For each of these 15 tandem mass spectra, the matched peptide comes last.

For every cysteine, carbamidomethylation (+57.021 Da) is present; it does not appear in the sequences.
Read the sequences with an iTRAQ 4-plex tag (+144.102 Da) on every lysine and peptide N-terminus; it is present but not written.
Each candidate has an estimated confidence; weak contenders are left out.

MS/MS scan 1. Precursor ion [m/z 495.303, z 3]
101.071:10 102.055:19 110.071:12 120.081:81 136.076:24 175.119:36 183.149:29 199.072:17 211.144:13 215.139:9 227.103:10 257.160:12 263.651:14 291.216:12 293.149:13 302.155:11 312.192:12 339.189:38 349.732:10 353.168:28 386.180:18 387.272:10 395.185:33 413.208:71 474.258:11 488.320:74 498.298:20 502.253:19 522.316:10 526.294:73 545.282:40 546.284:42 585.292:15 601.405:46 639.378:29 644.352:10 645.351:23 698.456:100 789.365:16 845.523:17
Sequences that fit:
#1 MHLLFPLTLVR (very strong, 99%)
Modifications: only the fixed ones
Explained intensity: 62%
Cleavages seen: 8 of 10
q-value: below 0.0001
Taxon: Mus musculus
Observed mass: 1482.887 Da
Order not fixed by the main ion series: M1-H2, L9-V10
Marked peaks: y6 698.456, Imm-F 120.081, y4 488.320, b3 526.294, b2 413.208, y5 601.405, y1 175.119, internal PL-CO 183.149, b4 639.378, a3 498.298, y7 845.523, b3^2 263.651, internal PL 211.144, y2-NH3 257.160, internal PLT 312.192, Imm-H 110.071, y6^2 349.732, y3 387.272, internal LT 215.139

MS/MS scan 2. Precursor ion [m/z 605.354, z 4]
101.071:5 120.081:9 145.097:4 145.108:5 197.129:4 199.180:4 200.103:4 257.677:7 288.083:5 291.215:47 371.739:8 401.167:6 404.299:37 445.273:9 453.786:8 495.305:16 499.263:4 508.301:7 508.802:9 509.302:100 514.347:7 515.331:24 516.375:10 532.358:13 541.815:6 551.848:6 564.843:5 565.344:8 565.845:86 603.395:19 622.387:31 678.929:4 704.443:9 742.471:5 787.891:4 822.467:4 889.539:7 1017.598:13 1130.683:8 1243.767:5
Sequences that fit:
#1 KVPEFQLLIGDDATAQLK (very strong, 99%)
Modifications: only the fixed ones
Explained intensity: 85%
Cleavages seen: 13 of 17
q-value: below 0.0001
Taxon: Mus musculus
Observed mass: 2417.387 Da
Order not fixed by the main ion series: K1-V2, P3-E4, G10-D12
Marked peaks: b6^2 509.302, b7^2 565.845, y1 291.215, y2 404.299, b8^2 622.387, y3-NH3 515.331, y4 603.395, y3 532.358, b6 1017.598, b2 516.375, b5^2 445.273, y5 704.443, Imm-F 120.081, b4^2 371.739, b7 1130.683, y3-H2O 514.347, b5 889.539, internal IGDD 401.167, tag ion 145.108, b8 1243.767, b4 742.471, Imm-Q 101.071, internal GDD 288.083, b12^2 822.467, internal VP 197.129, b9^2 678.929, internal AQ 200.103

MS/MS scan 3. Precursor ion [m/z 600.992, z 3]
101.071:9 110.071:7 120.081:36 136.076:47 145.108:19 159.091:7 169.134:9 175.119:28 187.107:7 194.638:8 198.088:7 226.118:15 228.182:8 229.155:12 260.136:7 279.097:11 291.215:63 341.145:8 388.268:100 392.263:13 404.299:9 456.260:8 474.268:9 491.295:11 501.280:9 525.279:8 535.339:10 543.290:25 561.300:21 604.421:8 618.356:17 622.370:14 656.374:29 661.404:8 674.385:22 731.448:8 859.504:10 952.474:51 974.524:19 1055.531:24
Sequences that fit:
#1 DLTSLYDVQSFPK (very strong, 99%)
Modifications: only the fixed ones
Explained intensity: 66%
Cleavages seen: 9 of 12
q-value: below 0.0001
Taxon: Mus musculus
Observed mass: 1799.954 Da
Order not fixed by the main ion series: L2-T3, Y6-D7, V8-Q9
Marked peaks: y2 388.268, y1 291.215, b7 952.474, Imm-Y 136.076, Imm-F 120.081, b5-H2O 656.374, b4-H2O 543.290, b5 674.385, b4 561.300, tag ion 145.108, y4 622.370, internal YD 279.097, y3 535.339, Imm-Q 101.071, b3 474.268, b3-H2O 456.260, y2^2 194.638, b1 260.136

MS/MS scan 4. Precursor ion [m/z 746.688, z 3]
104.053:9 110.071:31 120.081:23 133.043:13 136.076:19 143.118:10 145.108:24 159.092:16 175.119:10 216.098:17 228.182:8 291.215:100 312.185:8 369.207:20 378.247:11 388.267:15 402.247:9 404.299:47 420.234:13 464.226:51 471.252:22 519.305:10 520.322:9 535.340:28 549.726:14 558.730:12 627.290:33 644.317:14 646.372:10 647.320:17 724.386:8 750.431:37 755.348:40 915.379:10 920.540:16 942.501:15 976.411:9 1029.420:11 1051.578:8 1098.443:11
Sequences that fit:
#1 FGDYQCNSAMGISQMLK (very strong, 99%)
Modifications: only the fixed ones
Explained intensity: 64%
Cleavages seen: 11 of 16
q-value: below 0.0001
Taxon: Mus musculus
Observed mass: 2237.042 Da
Order not fixed by the main ion series: F1-D3, S8-A9, G11-I12, S13-Q14
Marked peaks: y1 291.215, b3 464.226, y2 404.299, b5 755.348, y5 750.431, b4 627.290, y3 535.340, tag ion 145.108, Imm-F 120.081, Imm-Y 136.076, internal SQ 216.098, y7 920.540, Imm-C(cam) 133.043, b8-H2O 1098.443, b7 1029.420, y4-NH3 646.372, b6 915.379, Imm-M 104.053, y8 1051.578

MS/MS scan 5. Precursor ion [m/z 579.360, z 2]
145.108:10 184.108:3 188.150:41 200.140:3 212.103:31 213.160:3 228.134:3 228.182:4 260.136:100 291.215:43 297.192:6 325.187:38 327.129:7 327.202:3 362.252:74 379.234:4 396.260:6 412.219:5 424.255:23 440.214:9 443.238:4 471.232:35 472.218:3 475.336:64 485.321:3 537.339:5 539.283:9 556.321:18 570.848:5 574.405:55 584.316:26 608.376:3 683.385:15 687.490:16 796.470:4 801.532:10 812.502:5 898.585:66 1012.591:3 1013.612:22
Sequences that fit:
#1 DPNIVIAK (very strong, 99%)
Modifications: only the fixed ones
Explained intensity: 84%
Cleavages seen: 7 of 7
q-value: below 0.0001
Taxon: Mus musculus
Observed mass: 1156.705 Da
Order not fixed by the main ion series: none
Marked peaks: b1 260.136, y2 362.252, y7 898.585, y3 475.336, y4 574.405, y1 291.215, internal PNI 325.187, b3 471.232, internal PN 212.103, b4 584.316, internal PNIV 424.255, a4 556.321, y5 687.490, b5 683.385, tag ion 145.108, y6 801.532, internal PNIVI 537.339, prec-NH3^2 570.848, a3 443.238, b6 796.470, internal NI 228.134, internal NIV 327.202, internal NI-CO 200.140, internal IV 213.160, internal PN-CO 184.108, internal PNIVIA 608.376

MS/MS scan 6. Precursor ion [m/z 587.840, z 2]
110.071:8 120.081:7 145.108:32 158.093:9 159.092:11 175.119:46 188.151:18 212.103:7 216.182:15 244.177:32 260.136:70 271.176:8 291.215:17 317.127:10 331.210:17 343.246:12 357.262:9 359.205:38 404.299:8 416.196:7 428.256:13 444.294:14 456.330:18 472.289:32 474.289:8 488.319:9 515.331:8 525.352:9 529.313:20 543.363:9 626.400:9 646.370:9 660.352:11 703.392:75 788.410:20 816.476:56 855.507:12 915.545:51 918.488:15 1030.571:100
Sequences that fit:
#1 DVLGMQVLR (very strong, 99%)
Modifications: only the fixed ones
Explained intensity: 61%
Cleavages seen: 7 of 8
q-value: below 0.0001
Taxon: Mus musculus
Observed mass: 1173.665 Da
Order not fixed by the main ion series: V7-L8
Marked peaks: y6 703.392, b1 260.136, y7 816.476, y8 915.545, y1 175.119, b2 359.205, tag ion 145.108, b3 472.289, b4 529.313, b6 788.410, a2 331.210, a3 444.294, b5 660.352, internal GMQ 317.127, y1-NH3 158.093, y5 646.370, y2-NH3 271.176, y4 515.331, internal GMQV 416.196

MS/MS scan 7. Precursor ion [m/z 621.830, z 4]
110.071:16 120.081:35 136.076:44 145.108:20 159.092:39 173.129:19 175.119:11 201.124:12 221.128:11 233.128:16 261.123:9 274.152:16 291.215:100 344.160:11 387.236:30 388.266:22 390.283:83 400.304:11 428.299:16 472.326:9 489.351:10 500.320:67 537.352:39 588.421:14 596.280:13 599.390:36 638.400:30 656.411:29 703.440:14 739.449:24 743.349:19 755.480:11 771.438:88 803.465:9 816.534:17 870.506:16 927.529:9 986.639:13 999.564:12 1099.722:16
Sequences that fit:
#1 EILVGDVGQTVDDPYTTFVK (very strong, 99%)
Modifications: only the fixed ones
Explained intensity: 73%
Cleavages seen: 14 of 19
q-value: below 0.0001
Taxon: Mus musculus
Observed mass: 2483.291 Da
Order not fixed by the main ion series: Q9-D13, P14-Y15
Marked peaks: y1 291.215, b6 771.438, y2 390.283, b3 500.320, Imm-Y 136.076, y3 537.352, b4 599.390, Imm-F 120.081, b2 387.236, y4 638.400, b5 656.411, y5 739.449, tag ion 145.108, internal TV-CO 173.129, internal PY-CO 233.128, b1 274.152, b7 870.506, internal TV 201.124, y7 999.564, b8 927.529, internal PY 261.123, a3 472.326

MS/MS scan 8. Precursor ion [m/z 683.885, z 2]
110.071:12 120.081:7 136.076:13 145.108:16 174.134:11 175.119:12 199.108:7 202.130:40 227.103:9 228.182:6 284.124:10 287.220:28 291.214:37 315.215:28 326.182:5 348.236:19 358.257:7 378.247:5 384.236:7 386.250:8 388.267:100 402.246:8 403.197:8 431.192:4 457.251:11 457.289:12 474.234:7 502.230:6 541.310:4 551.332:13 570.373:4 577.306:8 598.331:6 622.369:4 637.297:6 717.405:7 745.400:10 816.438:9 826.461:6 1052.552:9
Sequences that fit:
#1 GLPEGFAYPK (very strong, 99%)
Modifications: only the fixed ones
Explained intensity: 73%
Cleavages seen: 8 of 9
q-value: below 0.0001
Taxon: Mus musculus
Observed mass: 1365.755 Da
Order not fixed by the main ion series: P3-E4
Marked peaks: y2 388.267, b1 202.130, y1 291.214, a2 287.220, b2 315.215, tag ion 145.108, Imm-Y 136.076, y3 551.332, a1 174.134, internal PEG 284.124, b6 745.400, internal PE 227.103, y8 1052.552, b7 816.438, a6 717.405, Imm-F 120.081, internal PE-CO 199.108, b5 598.331, internal PEGFA 502.230, y6 826.461, b4 541.310, y4 622.369, internal PEGF 431.192

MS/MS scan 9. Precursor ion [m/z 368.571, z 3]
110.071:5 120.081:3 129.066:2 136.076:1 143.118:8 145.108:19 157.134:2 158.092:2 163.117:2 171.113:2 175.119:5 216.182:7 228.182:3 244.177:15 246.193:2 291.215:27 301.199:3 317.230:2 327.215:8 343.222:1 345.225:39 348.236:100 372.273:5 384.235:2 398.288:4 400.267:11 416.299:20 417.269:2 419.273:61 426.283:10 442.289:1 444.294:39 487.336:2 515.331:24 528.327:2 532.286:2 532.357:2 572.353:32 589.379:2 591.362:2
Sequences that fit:
#1 VTVAGLAGK (very strong, 99%)
Modifications: only the fixed ones
Explained intensity: 87%
Cleavages seen: 8 of 8
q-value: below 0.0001
Taxon: Mus musculus
Observed mass: 1102.691 Da
Order not fixed by the main ion series: none
Marked peaks: y2 348.236, y3 419.273, b2 345.225, b3 444.294, b5 572.353, y1 291.215, b4 515.331, a3 416.299, tag ion 145.108, b1 244.177, b3-H2O 426.283, internal VA-CO 143.118, b2-H2O 327.215, a1 216.182, y5 589.379, a4 487.336, internal AG 129.066, a2 317.230, y4 532.357, internal VA 171.113

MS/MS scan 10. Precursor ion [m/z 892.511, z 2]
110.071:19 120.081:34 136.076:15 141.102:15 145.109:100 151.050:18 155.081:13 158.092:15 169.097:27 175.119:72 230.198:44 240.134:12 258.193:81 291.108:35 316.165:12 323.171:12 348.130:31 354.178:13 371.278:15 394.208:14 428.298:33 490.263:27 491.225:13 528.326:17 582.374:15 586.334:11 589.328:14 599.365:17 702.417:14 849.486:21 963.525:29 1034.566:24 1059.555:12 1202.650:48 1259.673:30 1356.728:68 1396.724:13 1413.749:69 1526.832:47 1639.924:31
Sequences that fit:
#1 LLGPGPAANFLVSVER (very strong, 99%)
Modifications: only the fixed ones
Explained intensity: 80%
Cleavages seen: 12 of 15
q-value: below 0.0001
Taxon: Mus musculus
Observed mass: 1783.007 Da
Order not fixed by the main ion series: P6-A7, S13-E15
Marked peaks: tag ion 145.109, b1 258.193, y1 175.119, y14 1413.749, y13 1356.728, y11 1202.650, y15 1526.832, a1 230.198, Imm-F 120.081, b3 428.298, y12 1259.673, y8 963.525, internal PA 169.097, y4 490.263, y9 1034.566, y7 849.486, b2 371.278, internal PA-CO 141.102, b5 582.374, y1-NH3 158.092, internal PGPAA 394.208, y6 702.417, y5 589.328, internal PAAN 354.178, y14-NH3 1396.724, internal GP 155.081, internal PAA 240.134, internal PGPA 323.171

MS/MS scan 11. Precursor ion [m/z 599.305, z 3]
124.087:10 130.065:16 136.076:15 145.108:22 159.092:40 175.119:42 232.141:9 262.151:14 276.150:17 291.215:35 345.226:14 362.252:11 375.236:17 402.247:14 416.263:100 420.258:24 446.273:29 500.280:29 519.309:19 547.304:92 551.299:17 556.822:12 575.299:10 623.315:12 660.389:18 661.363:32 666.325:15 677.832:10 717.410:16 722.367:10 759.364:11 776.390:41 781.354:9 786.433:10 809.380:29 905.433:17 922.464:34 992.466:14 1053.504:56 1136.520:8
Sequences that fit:
#1 SLAMLGSSEDNTALSR (very strong, 99%)
Modifications: only the fixed ones
Explained intensity: 55%
Cleavages seen: 14 of 15
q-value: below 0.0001
Taxon: Mus musculus
Observed mass: 1794.893 Da
Order not fixed by the main ion series: N11-T12
Marked peaks: b3 416.263, b4 547.304, y1 175.119, y7 776.390, y6 661.363, y4 446.273, tag ion 145.108, a4 519.309, b5 660.389, y8 905.433, y3 375.236, b6 717.410, y2 262.151, b2 345.226, y9 992.466, y7-NH3 759.364, b7-H2O 786.433, b1 232.141, y11 1136.520

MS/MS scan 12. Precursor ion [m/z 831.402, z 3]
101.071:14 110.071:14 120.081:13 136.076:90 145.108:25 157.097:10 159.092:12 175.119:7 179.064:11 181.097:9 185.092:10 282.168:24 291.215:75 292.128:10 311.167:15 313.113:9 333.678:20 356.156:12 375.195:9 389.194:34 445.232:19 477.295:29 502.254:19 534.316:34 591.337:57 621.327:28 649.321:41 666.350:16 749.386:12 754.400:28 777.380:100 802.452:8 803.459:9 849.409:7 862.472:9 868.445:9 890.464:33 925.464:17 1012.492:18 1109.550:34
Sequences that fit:
#1 HYGFQLYQSDPSGNYGGWK (very strong, 99%)
Modifications: only the fixed ones
Explained intensity: 88%
Cleavages seen: 15 of 18
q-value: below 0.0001
Taxon: Mus musculus
Observed mass: 2491.184 Da
Order not fixed by the main ion series: Y7-D10
Marked peaks: b5 777.380, Imm-Y 136.076, y1 291.215, y4 591.337, b4 649.321, b5^2 389.194, y3 534.316, y9 1109.550, b6 890.464, y2 477.295, a4 621.327, y5 754.400, tag ion 145.108, b1 282.168, b2 445.232, b3 502.254, y8 1012.492, y7 925.464, Imm-Q 101.071, Imm-H 110.071, Imm-F 120.081, internal PSGN 356.156, a5 749.386, Imm-W 159.092, internal YQ 292.128, internal PS 185.092, internal PS-CO 157.097, a6 862.472, y6 868.445, y14-H2O^2 849.409

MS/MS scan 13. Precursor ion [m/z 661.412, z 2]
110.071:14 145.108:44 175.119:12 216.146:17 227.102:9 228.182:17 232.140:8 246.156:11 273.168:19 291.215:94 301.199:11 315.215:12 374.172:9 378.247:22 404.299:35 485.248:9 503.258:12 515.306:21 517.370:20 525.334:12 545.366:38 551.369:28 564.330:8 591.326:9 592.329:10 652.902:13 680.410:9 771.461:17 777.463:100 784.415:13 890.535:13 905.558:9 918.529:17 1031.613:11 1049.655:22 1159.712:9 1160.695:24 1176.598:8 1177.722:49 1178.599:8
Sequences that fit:
#1 QKPEFLK (very strong, 99%)
Modifications: only the fixed ones
Explained intensity: 62%
Cleavages seen: 6 of 6
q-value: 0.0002
Observed mass: 1320.809 Da
Order not fixed by the main ion series: none
Marked peaks: y5 777.463, y1 291.215, tag ion 145.108, b2 545.366, y2 404.299, y3 551.369, y6 1049.655, a2 517.370, b1 273.168, b5 918.529, b4 771.461, prec-NH3^2 652.902, a5 890.535, y6^2 525.334, b6 1031.613, internal PEF 374.172, y4 680.410, internal PE 227.102

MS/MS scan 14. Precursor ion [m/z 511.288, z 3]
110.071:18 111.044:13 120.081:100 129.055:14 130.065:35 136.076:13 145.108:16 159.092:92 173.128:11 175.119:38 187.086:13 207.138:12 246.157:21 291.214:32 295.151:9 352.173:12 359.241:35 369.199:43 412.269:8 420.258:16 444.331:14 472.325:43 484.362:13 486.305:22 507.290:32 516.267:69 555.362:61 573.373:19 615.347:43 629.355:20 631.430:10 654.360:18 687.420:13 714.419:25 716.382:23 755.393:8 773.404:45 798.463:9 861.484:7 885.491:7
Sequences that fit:
#1 TLLTWGSLFGHR (very strong, 99%)
Modifications: only the fixed ones
Explained intensity: 67%
Cleavages seen: 10 of 11
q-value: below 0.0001
Taxon: Mus musculus
Observed mass: 1530.842 Da
Order not fixed by the main ion series: G10-H11
Marked peaks: Imm-F 120.081, Imm-W 159.092, y4 516.267, b4-H2O 555.362, y7 773.404, y3 369.199, b3 472.325, y1 175.119, b2 359.241, y6 716.382, b1 246.157, y5 629.355, b4 573.373, Imm-H 110.071, tag ion 145.108, a3 444.331, y3-NH3 352.173, b6-H2O 798.463, y2-NH3 295.151, y7-H2O 755.393, b7-H2O 885.491

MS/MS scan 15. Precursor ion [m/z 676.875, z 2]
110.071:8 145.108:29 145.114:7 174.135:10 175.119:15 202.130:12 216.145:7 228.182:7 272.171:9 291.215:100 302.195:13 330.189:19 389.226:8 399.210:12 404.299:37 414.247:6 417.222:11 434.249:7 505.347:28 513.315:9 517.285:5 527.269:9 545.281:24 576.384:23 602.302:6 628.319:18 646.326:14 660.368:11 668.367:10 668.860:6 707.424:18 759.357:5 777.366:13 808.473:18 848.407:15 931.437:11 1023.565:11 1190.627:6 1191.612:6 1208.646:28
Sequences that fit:
#1 GQSQTMATLK (very strong, 99%)
Modifications: only the fixed ones
Explained intensity: 78%
Cleavages seen: 9 of 9
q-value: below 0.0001
Taxon: Mus musculus
Observed mass: 1351.735 Da
Order not fixed by the main ion series: none
Marked peaks: y1 291.215, y2 404.299, tag ion 145.108, y3 505.347, b4 545.281, y4 576.384, b2 330.189, b5-H2O 628.319, y5 707.424, y6 808.473, b7 848.407, b5 646.326, a2 302.195, b6 777.366, b3-H2O 399.210, b1 202.130, b3 417.222, y8 1023.565, b8-H2O 931.437, prec-NH3^2 668.367, a1 174.135, b4-H2O 527.269, a3 389.226, b6-H2O 759.357, a4 517.285

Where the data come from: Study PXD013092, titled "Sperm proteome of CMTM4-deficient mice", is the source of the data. Species of origin: Mus musculus. The proteins had been digested by trypsin. Run on Q Exactive.